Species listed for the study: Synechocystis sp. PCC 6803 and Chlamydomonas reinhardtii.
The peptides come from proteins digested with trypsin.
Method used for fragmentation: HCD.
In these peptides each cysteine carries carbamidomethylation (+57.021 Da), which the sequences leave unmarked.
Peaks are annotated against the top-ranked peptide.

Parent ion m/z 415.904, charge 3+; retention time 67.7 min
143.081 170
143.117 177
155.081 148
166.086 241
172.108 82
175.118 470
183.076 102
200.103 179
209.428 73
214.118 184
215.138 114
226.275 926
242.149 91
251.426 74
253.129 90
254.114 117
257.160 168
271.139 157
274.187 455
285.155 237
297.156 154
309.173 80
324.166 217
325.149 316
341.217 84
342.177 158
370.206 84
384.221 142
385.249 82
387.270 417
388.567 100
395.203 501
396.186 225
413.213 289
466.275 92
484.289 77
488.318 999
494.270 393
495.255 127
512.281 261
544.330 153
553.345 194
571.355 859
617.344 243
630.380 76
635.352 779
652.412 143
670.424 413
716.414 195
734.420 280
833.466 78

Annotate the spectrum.
143.081 internal AA
172.108 a2+
175.118 y1+
183.076 b2-NH3+
200.103 b2+
214.118 internal AAA
215.138 internal TL
242.149 internal AAV
253.129 b3-H2O+
254.114 b3-NH3+
257.160 y2-NH3+
271.139 b3+
274.187 y2+
285.155 internal AAAA
309.173 y5-H2O++
324.166 b4-H2O+
325.149 b4-NH3+
341.217 internal AAVV
342.177 b4+
387.270 y3+
395.203 b5-H2O+
396.186 b5-NH3+
413.213 b5+
484.289 a6+
488.318 y4+
494.270 b6-H2O+
495.255 b6-NH3+
512.281 b6+
571.355 y5-CH4SO+
617.344 y5-H2O+
635.352 y5+
670.424 y6-CH4SO+
716.414 y6-H2O+
734.420 y6+

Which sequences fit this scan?
1. QAAAAVVM[Oxidation]TLVR, 0.99

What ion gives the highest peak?
The peak at m/z 488.318 is y4+: the last 4 residues (TLVR), charge 1+.